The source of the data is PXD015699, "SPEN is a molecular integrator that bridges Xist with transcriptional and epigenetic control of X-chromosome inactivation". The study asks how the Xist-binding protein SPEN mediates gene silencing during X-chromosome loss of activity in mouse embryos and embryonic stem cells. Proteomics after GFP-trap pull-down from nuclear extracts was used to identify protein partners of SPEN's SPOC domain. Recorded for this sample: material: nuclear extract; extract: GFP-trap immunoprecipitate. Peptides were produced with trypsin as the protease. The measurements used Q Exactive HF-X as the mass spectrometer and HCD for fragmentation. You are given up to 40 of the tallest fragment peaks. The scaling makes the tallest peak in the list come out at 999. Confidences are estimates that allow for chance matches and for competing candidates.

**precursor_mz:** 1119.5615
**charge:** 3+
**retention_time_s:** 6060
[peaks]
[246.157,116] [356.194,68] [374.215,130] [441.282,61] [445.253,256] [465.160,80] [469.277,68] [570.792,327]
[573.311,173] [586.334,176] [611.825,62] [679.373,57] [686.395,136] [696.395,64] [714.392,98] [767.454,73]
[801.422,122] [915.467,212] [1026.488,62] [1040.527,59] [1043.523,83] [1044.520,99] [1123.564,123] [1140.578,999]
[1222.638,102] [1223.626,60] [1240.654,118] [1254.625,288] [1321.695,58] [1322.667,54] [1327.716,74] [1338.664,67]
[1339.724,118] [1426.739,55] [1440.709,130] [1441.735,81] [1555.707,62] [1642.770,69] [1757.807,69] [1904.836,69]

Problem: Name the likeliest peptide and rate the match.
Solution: AGGLGINLASADTVVIFDSDWNPQNDLQAQAR - strong, 90%

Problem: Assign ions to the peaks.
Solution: 246.157 [y2], 356.194 [b5], 374.215 [y3], 441.282 [a6], 445.253 [y4], 465.160 [FDSD internal], 469.277 [b6], 570.792 [y10^2], 573.311 [y5], 679.373 [b8-NH3], 686.395 [y6], 801.422 [y7], 915.467 [y8], 1026.488 [y9-NH3], 1040.527 [b12], 1043.523 [y9], 1044.520 [y9 isotope], 1123.564 [b13-H2O], 1140.578 [y10], 1222.638 [b14-H2O], 1223.626 [b14-NH3], 1240.654 [b14], 1254.625 [y11], 1339.724 [b15], 1440.709 [y12], 1642.770 [y14], 1904.836 [y16]